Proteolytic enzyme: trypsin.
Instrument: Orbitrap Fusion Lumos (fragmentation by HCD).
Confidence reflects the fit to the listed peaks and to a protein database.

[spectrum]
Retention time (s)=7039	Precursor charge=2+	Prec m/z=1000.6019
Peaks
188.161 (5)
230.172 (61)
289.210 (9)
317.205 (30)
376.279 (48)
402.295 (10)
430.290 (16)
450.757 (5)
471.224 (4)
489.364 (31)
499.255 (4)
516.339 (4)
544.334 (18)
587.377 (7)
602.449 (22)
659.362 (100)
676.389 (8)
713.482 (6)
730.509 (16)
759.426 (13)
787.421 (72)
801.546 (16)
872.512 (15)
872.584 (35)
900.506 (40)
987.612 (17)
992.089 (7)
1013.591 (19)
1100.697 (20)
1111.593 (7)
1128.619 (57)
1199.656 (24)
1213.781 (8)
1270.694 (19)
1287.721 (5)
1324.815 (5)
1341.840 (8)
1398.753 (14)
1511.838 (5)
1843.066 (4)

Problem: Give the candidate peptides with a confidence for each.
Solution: [+229.1629]-SLNDQILDAAQLLK[+229.1629] [0.99]

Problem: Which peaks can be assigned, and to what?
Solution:
230.17,tag ion
289.21,a1
317.21,b1
376.28,y1
402.30,a2
430.29,b2
471.22,LNDQ internal
489.36,y2
516.34,a3
544.33,b3
602.45,y3
659.36,b4
713.48,y4-NH3
730.51,y4
759.43,a5
787.42,b5
801.55,y5
872.51,a6
872.58,y6
900.51,b6
987.61,y7
992.09,parent-NH3²⁺
1013.59,b7
1100.70,y8
1111.59,b8-NH3
1128.62,b8
1199.66,b9
1213.78,y9
1270.69,b10
1324.82,y10-NH3
1341.84,y10
1398.75,b11
1511.84,b12

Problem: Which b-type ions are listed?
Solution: b1, b2, b3, b4, b5, b6, b7, b8, b9, b10, b11 and b12.